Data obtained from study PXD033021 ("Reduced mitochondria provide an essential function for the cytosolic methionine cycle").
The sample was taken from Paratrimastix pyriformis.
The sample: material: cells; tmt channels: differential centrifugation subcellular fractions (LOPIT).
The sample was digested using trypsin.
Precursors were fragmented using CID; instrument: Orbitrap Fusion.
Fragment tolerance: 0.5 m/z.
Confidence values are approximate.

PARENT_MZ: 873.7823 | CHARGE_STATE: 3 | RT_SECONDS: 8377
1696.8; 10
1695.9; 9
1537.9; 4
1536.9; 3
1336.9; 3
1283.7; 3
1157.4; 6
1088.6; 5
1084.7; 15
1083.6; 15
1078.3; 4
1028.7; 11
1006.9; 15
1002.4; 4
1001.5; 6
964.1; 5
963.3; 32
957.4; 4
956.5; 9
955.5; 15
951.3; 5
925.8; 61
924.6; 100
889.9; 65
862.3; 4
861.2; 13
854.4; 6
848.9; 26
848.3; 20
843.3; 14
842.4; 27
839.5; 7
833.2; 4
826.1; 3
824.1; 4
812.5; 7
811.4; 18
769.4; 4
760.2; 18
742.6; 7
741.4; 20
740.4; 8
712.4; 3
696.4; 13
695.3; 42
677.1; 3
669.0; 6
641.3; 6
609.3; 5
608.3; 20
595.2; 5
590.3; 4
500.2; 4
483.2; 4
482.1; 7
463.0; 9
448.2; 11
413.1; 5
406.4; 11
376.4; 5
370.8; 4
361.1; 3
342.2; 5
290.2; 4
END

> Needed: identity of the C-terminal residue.
Arginine, written R.

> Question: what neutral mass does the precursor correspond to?
2618.325 Da, found by subtracting 1.00728 from the m/z and multiplying the difference by 3.

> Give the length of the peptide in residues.
23 residues in total.

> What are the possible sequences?
[TMT6plex]-GPVTGVAIPEDASLQLFSC[Carbamidomethyl]SADR
Conf.: 0.99
Competing matches: none in contention

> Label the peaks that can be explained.
290.2 is y2 +DR, 361.1 is y3 +A, 448.2 is y4 +S, 608.3 is y5 +C[Carbamidomethyl], 695.3 is y6 +S, 842.4 is y7 +F, 955.5 is y8 +L, 1083.6 is y9 +Q, 1283.7 is y11 +SL, 1695.9 is y15, 848.3 is y15^2, 641.3 is b5, 740.4 is b6 +V, 811.4 is b7 +A, 406.4 is b7^2, 924.6 is b8 +I, 463.0 is b8^2, 1336.9 is b12, 1536.9 is b14 +SL, 833.2 is b15^2 +Q, 889.9 is b16^2 +L, 963.3 is b17^2 +F, 1006.9 is b18^2 +S, 590.3 is y5-H2O, 839.5 is y15-H2O^2, 609.3 is y5+i, 696.4 is y6+i, 812.5 is b7+i, 843.3 is y7+i, 925.8 is b8+i, 956.5 is y8+i, 1696.8 is y15+i

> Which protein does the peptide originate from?
U3 small nucleolar RNA-interacting protein 2 (PAPYR_4354, A0ABQ8UQ03), residues 182 to 204.

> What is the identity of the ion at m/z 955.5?
The ion y8 gives the peak at m/z 955.5; it corresponds to the last 8 residues (LFSCSADR), charge 1+.

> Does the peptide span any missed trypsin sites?
No.